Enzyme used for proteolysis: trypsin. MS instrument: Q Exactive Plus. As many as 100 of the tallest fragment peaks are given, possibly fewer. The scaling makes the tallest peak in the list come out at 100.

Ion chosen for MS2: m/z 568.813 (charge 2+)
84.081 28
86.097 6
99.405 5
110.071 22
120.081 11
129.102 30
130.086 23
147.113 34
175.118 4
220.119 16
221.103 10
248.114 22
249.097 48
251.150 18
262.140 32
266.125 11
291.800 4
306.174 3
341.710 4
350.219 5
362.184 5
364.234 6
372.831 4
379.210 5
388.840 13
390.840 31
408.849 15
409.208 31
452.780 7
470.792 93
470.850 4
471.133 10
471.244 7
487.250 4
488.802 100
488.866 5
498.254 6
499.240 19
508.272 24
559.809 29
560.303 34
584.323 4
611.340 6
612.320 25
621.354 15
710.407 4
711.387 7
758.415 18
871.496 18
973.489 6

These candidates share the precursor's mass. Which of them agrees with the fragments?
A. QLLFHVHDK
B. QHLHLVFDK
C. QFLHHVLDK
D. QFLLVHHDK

Result: B, QHLHLVFDK. Matched b and y ion counts: 2 for A, 9 for B, 4 for C and 2 for D.

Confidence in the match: near certain, 99%
Ions assigned:
- 84.081: Imm-K-NH3
- 86.097: Imm-L/I
- 110.071: Imm-H
- 120.081: Imm-F
- 129.102: y1-H2O
- 130.086: y1-NH3
- 147.113: y1
- 248.114: b2-H2O
- 249.097: b2-NH3
- 251.150: int. HL
- 262.140: y2
- 266.125: b2
- 306.174: b5-H2O++
- 350.219: int. HLV
- 362.184: b3-NH3
- 364.234: int. LHL
- 379.210: b3
- 409.208: y3
- 487.250: b8-NH3++
- 498.254: b4-H2O
- 499.240: b4-NH3
- 508.272: y4
- 559.809: parent-H2O++
- 560.303: parent-NH3++
- 611.340: b5-H2O
- 612.320: b5-NH3
- 621.354: y5
- 710.407: b6-H2O
- 711.387: b6-NH3
- 758.415: y6
- 871.496: y7
- 973.489: b8-NH3